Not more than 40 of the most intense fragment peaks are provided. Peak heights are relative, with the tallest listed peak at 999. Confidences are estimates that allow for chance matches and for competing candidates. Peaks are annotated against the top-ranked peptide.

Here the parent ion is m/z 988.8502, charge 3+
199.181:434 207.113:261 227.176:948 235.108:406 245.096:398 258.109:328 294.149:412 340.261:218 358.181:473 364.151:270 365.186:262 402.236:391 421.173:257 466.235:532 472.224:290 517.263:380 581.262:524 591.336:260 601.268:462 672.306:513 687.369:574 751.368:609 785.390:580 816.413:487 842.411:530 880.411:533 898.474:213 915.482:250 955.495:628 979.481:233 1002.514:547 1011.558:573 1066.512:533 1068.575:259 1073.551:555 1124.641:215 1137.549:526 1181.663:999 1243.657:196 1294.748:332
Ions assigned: 199.181 -> a2, 207.113 -> YA-CO internal, 227.176 -> b2, 235.108 -> YA internal, 245.096 -> PM[+15.9949] internal, 258.109 -> AEG internal, 294.149 -> y2, 340.261 -> b3, 358.181 -> IPM[+15.9949] internal, 364.151 -> YAE internal, 365.186 -> y3, 402.236 -> y4-CH4SO, 421.173 -> YAEG internal, 466.235 -> y4, 472.224 -> PM[+15.9949]IN internal, 517.263 -> y5-CH4SO, 581.262 -> y5, 601.268 -> PM[+15.9949]INE internal, 672.306 -> PM[+15.9949]INEA internal, 687.369 -> y7-CH4SO, 751.368 -> y7, 816.413 -> y8-CH4SO, 880.411 -> y8, 915.482 -> y9-CH4SO, 979.481 -> y9, 1002.514 -> y10-CH4SO, 1011.558 -> b9, 1066.512 -> y10, 1073.551 -> y11-CH4SO, 1124.641 -> b10, 1137.549 -> y11, 1181.663 -> b11, 1243.657 -> y13-CH4SO, 1294.748 -> b12
Top hit: ILIPM[+15.9949]INEAIGIYAEGIASVEGIDTAM[+15.9949]K, probability 99%
PTMs: oxidation on M5 and oxidation on M27
Chemical formula: C131H218N30O43S2
Theoretical neutral mass: 2963.5235 Da
Share of listed intensity explained: 86%
Source protein: 3-hydroxyacyl-CoA dehydrogenase, NAD binding domain protein (hbd, D5RAC0)
Position in protein: 187-214
Neutral mass: 2963.529 Da
Stretches of unproven order: P4-A9, Y13-I17, G22-I23, M27-K28

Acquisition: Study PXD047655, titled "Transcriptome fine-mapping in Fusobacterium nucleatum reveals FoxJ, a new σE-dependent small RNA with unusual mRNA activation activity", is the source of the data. organism=Fusobacterium nucleatum subsp. nucleatum ATCC 23726. Sample conditions: strain: ATCC 23726; material: cells; genome: NZ_CP028109.1. Enzyme used for proteolysis: trypsin. The peptide ions were fragmented by HCD; the mass spectrometer was Orbitrap Fusion.